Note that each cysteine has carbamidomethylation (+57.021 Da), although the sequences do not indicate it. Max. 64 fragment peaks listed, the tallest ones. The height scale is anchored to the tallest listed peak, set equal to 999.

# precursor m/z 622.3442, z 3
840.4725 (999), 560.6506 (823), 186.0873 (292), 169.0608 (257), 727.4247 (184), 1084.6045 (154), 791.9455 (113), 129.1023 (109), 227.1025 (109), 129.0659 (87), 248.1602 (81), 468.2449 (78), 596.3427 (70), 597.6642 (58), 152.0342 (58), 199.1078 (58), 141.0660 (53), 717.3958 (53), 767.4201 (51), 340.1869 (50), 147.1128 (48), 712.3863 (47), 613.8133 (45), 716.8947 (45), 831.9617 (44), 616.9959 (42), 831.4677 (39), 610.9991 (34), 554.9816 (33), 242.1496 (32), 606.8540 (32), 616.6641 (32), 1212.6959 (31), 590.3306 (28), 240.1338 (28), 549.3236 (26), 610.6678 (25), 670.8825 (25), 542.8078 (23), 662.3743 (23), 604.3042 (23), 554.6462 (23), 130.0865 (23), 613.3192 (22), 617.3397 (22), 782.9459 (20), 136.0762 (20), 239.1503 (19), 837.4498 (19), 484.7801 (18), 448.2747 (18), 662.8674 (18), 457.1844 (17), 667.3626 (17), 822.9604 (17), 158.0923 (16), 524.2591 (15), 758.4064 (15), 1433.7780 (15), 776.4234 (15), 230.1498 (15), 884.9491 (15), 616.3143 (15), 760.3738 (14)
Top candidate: GQPELQKPFKYTTVTK - 98%
PTMs: none | Formula: C86H137N21O25 | Precursor mass error: +0.7 ppm | Observed mass: 1864.011 Da | Residues the ladder does not order: G1-Q2, P8-K10, T13-V14
Matched peaks:
840.4725 (999) unknown, 560.6506 (823) y14^3, 186.0873 (292) b2, 169.0608 (257) b2-NH3, 727.4247 (184) y12^2, 1084.6045 (154) y9, 791.9455 (113) y13^2, 129.1023 (109) y1-H2O, 227.1025 (109) internal PE, 129.0659 (87) unknown, 248.1602 (81) y2, 468.2449 (78) internal QPEL, 596.3427 (70) internal PELQK, 597.6642 (58) unknown, 152.0342 (58) unknown, 199.1078 (58) internal PE-CO, 141.0660 (53) unknown, 717.3958 (53) unknown, 767.4201 (51) unknown, 340.1869 (50) internal PEL, 147.1128 (48) y1, 712.3863 (47) y6, 613.8133 (45) unknown, 716.8947 (45) unknown, 831.9617 (44) y14-NH3^2, 616.9959 (42) parent-NH3^3 iso1, 831.4677 (39) y14-H2O^2, 610.9991 (34) unknown, 554.9816 (33) unknown, 242.1496 (32) internal LQ, 606.8540 (32) y10^2, 616.6641 (32) parent-NH3^3, 1212.6959 (31) y10, 590.3306 (28) unknown, 240.1338 (28) unknown, 549.3236 (26) y5, 610.6678 (25) unknown, 670.8825 (25) y11^2, 542.8078 (23) y9^2, 662.3743 (23) y11-NH3^2, 604.3042 (23) unknown, 554.6462 (23) unknown, 130.0865 (23) y1-NH3, 613.3192 (22) unknown, 617.3397 (22) unknown, 782.9459 (20) y13-H2O^2, 136.0762 (20) imm Y, 239.1503 (19) unknown, 837.4498 (19) unknown, 484.7801 (18) unknown, 448.2747 (18) y4, 662.8674 (18) unknown, 457.1844 (17) unknown, 667.3626 (17) unknown, 822.9604 (17) unknown, 158.0923 (16) a2, 524.2591 (15) unknown, 758.4064 (15) unknown, 1433.7780 (15) unknown, 776.4234 (15) unknown, 230.1498 (15) y2-H2O, 884.9491 (15) unknown, 616.3143 (15) unknown, 760.3738 (14) unknown

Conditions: Experimental condition: run type: standard. The fragments were produced by HCD. These are synthetic peptides, not a digest.